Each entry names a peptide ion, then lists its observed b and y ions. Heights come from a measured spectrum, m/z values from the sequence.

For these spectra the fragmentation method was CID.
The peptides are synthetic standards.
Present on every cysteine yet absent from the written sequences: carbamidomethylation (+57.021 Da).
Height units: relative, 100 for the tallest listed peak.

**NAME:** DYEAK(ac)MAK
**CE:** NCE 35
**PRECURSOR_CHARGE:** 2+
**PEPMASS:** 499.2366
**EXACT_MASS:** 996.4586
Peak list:
147.113 <3> = y(1)+,
218.150 <6> = y(2)+,
279.098 <45> = b(2)+,
349.190 <17> = y(3)+,
360.191 <2> = y(6)++,
390.665 <1> = b(6)++,
408.140 <21> = b(3)+,
441.723 <7> = y(7)++,
479.177 <12> = b(4)+,
519.296 <20> = y(4)+,
590.333 <52> = y(5)+,
649.283 <11> = b(5)+,
719.376 <100> = y(6)+,
780.323 <9> = b(6)+,
851.360 <23> = b(7)+

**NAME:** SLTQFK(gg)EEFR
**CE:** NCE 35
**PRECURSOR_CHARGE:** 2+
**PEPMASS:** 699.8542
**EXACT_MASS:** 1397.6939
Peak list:
302.171 <3> = b(3)+,
322.187 <19> = y(2)+,
411.709 <6> = y(5)++,
430.230 <2> = b(4)+,
451.230 <11> = y(3)+,
474.743 <2> = b(7)++,
485.243 <3> = y(6)++,
539.264 <1> = b(8)++,
549.272 <7> = y(7)++,
577.298 <8> = b(5)+,
580.273 <27> = y(4)+,
599.796 <100> = y(8)++,
656.338 <4> = y(9)++,
819.436 <10> = b(6)+,
822.410 <35> = y(5)+,
948.479 <6> = b(7)+,
969.479 <37> = y(6)+,
1077.521 <10> = b(8)+,
1097.537 <13> = y(7)+,
1198.585 <8> = y(8)+,
1224.589 <6> = b(9)+

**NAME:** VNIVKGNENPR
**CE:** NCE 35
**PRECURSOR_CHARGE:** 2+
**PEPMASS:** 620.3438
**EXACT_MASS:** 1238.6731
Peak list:
214.119 <27> = b(2)+,
272.172 <6> = y(2)+,
327.203 <40> = b(3)+,
386.215 <13> = y(3)+,
407.712 <12> = y(7)++,
426.271 <13> = b(4)+,
457.246 <13> = y(8)++,
513.788 <23> = y(9)++,
515.257 <4> = y(4)+,
554.366 <2> = b(5)+,
570.810 <10> = y(10)++,
611.388 <20> = b(6)+,
629.300 <7> = y(5)+,
686.322 <100> = y(6)+,
725.430 <2> = b(7)+,
814.417 <64> = y(7)+,
854.473 <9> = b(8)+,
913.485 <36> = y(8)+,
968.516 <4> = b(9)+,
1026.569 <6> = y(9)+

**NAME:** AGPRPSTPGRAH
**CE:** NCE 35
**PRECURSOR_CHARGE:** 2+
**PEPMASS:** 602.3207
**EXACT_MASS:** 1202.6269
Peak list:
382.220 <22> = b(4)+,
489.267 <100> = b(10)++,
524.786 <33> = b(11)++,
537.289 <22> = y(5)+,
667.352 <11> = b(7)+,
822.422 <78> = y(8)+

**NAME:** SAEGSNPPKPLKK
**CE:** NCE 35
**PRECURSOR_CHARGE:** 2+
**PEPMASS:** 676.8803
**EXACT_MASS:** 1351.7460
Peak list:
275.208 <3> = y(2)+,
288.119 <3> = b(3)+,
345.140 <3> = b(4)+,
388.292 <3> = y(3)+,
404.276 <2> = y(7)++,
432.173 <2> = b(5)+,
461.298 <2> = y(8)++,
483.238 <4> = b(10)++,
485.345 <37> = y(4)+,
504.814 <3> = y(9)++,
533.324 <36> = y(10)++,
546.215 <9> = b(6)+,
597.846 <22> = y(11)++,
603.828 <6> = b(12)++,
613.440 <30> = y(5)+,
633.364 <5> = y(12)++,
643.268 <5> = b(7)+,
710.492 <11> = y(6)+,
807.545 <100> = y(7)+,
868.416 <7> = b(9)+,
921.588 <15> = y(8)+,
1008.620 <4> = y(9)+,
1065.641 <8> = y(10)+,
1078.553 <10> = b(11)+,
1194.684 <2> = y(11)+,
1206.648 <23> = b(12)+

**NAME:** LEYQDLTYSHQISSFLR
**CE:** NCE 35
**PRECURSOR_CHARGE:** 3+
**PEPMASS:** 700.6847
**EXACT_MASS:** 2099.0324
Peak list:
243.134 <8> = b(2)+,
406.197 <2> = b(3)+,
494.272 <3> = y(8)++,
522.303 <1> = y(4)+,
534.256 <1> = b(4)+,
537.788 <2> = y(9)++,
609.336 <7> = y(5)+,
619.320 <5> = y(10)++,
649.283 <2> = b(5)+,
669.844 <12> = y(11)++,
689.817 <3> = b(11)++,
722.420 <1> = y(6)+,
726.386 <7> = y(12)++,
746.359 <3> = b(12)++,
783.899 <20> = y(13)++,
847.928 <14> = y(14)++,
850.478 <1> = y(7)+,
863.415 <1> = b(7)+,
929.460 <100> = y(15)++,
993.981 <9> = y(16)++

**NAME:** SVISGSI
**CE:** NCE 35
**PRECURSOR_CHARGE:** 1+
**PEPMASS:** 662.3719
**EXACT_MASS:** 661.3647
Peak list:
219.134 <2> = y(2)+,
276.155 <2> = y(3)+,
300.192 <5> = b(3)+,
363.187 <36> = y(4)+,
387.224 <17> = b(4)+,
444.245 <15> = b(5)+,
476.271 <52> = y(5)+,
531.277 <100> = b(6)+,
575.340 <2> = y(6)+

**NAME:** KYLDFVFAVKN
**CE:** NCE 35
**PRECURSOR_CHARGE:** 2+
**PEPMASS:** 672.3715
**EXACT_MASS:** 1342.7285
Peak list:
261.156 <15> = y(2)+,
292.166 <3> = b(2)+,
339.203 <1> = y(6)++,
360.224 <5> = y(3)+,
383.710 <3> = b(6)++,
405.250 <4> = b(3)+,
431.261 <7> = y(4)+,
457.245 <2> = b(7)++,
470.250 <3> = y(8)++,
492.763 <5> = b(8)++,
520.277 <24> = b(4)+,
542.297 <4> = b(9)++,
578.330 <17> = y(5)+,
606.345 <6> = b(10)++,
608.324 <3> = y(10)++,
677.398 <2> = y(6)+,
766.413 <20> = b(6)+,
824.466 <27> = y(7)+,
913.482 <14> = b(7)+,
939.493 <13> = y(8)+,
984.519 <28> = b(8)+,
1052.578 <21> = y(9)+,
1083.587 <100> = b(9)+,
1211.682 <6> = b(10)+,
1215.641 <26> = y(10)+

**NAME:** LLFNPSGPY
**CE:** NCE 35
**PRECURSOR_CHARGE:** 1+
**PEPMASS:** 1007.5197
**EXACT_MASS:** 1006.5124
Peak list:
336.155 <7> = y(3)+,
423.187 <2> = y(4)+,
488.287 <3> = b(4)+,
520.240 <100> = y(5)+,
585.340 <2> = b(5)+,
634.283 <30> = y(6)+,
672.372 <8> = b(6)+,
729.393 <37> = b(7)+,
781.352 <15> = y(7)+,
826.446 <4> = b(8)+

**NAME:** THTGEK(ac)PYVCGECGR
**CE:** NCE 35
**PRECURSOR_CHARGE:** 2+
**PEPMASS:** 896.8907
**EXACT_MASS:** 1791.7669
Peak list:
340.162 <5> = b(3)+,
392.171 <5> = y(3)+,
526.226 <4> = b(5)+,
578.235 <7> = y(5)+,
634.282 <5> = y(10)++,
636.788 <1> = b(11)++,
696.331 <36> = b(6)+,
738.266 <24> = y(6)+,
777.837 <11> = y(13)++,
793.384 <2> = b(7)+,
837.334 <13> = y(7)+,
846.367 <7> = y(14)++,
956.447 <6> = b(8)+,
1000.398 <4> = y(8)+,
1055.516 <14> = b(9)+,
1097.450 <100> = y(9)+,
1215.546 <5> = b(10)+,
1267.556 <23> = y(10)+,
1396.598 <4> = y(11)+,
1401.610 <4> = b(12)+,
1453.620 <31> = y(12)+,
1554.667 <26> = y(13)+

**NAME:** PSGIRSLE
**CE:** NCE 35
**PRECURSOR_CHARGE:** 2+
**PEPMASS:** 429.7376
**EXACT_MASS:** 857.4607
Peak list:
148.060 <12> = y(1)+,
185.092 <27> = b(2)+,
242.114 <6> = b(3)+,
256.153 <3> = b(5)++,
261.145 <3> = y(2)+,
299.669 <5> = b(6)++,
348.177 <6> = y(3)+,
355.198 <17> = b(4)+,
356.211 <44> = b(7)++,
381.211 <3> = y(7)++,
504.278 <18> = y(4)+,
511.299 <8> = b(5)+,
598.331 <10> = b(6)+,
617.362 <8> = y(5)+,
674.383 <100> = y(6)+,
711.415 <29> = b(7)+,
761.415 <85> = y(7)+

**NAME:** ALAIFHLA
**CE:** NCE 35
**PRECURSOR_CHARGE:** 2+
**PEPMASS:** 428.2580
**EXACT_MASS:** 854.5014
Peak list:
185.128 <36> = b(2)+,
203.139 <2> = y(2)+,
256.166 <18> = b(3)+,
336.197 <5> = y(6)++,
340.198 <4> = y(3)+,
369.250 <25> = b(4)+,
383.734 <3> = b(7)++,
392.739 <1> = y(7)++,
487.266 <43> = y(4)+,
516.318 <2> = b(5)+,
600.350 <27> = y(5)+,
653.377 <3> = b(6)+,
671.388 <100> = y(6)+,
766.461 <1> = b(7)+